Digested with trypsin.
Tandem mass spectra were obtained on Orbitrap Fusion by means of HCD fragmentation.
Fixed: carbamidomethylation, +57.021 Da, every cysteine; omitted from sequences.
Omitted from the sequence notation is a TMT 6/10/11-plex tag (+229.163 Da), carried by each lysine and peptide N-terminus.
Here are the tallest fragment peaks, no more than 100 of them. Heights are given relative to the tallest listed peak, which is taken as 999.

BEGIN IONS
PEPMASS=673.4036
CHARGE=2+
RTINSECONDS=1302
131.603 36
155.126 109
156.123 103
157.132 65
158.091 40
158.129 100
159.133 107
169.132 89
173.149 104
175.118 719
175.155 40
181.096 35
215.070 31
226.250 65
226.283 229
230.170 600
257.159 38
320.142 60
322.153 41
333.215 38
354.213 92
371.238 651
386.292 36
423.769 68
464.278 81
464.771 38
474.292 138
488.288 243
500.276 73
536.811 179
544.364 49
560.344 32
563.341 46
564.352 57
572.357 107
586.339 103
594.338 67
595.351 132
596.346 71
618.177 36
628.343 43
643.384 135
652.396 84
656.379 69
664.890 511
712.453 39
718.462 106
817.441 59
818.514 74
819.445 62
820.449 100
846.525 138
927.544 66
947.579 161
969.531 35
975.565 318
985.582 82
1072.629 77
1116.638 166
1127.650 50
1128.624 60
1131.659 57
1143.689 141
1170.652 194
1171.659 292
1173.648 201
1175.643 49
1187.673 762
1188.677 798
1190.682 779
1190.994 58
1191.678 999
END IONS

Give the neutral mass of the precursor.
In daltons, 1344.793, from (m/z − 1.00728) × 2.

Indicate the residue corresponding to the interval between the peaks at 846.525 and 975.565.
Between the peaks lies a gap of 129.040, matching glutamate (E), for which the residue mass is 129.043.

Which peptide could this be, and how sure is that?
MKQEPVR
How sure: secure
Also possible: -

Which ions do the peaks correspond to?
y1-17	158.091
y1	175.118
tag ion	230.170
y2-17	257.159
a1	333.215
y3-17	354.213
y3	371.238
b4^2+	488.288
y4	500.276
b5^2+	536.811
b6^2+	586.339
y5	628.343
prec-17^2+	664.890
b2	718.462
a3	818.514
b3	846.525
b4	975.565
y6	985.582
b5	1072.629

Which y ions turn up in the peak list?
y1, y3, y4, y5 and y6.

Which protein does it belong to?
Rho-related GTP-binding protein RhoB (RHOB, P62745), residues 134 to 140 (other genes whose proteins hold it: 1).

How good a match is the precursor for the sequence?
Expected m/z 673.4049; deviation -2.0 ppm.

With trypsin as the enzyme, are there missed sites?
The number of missed sites is 1: after K2.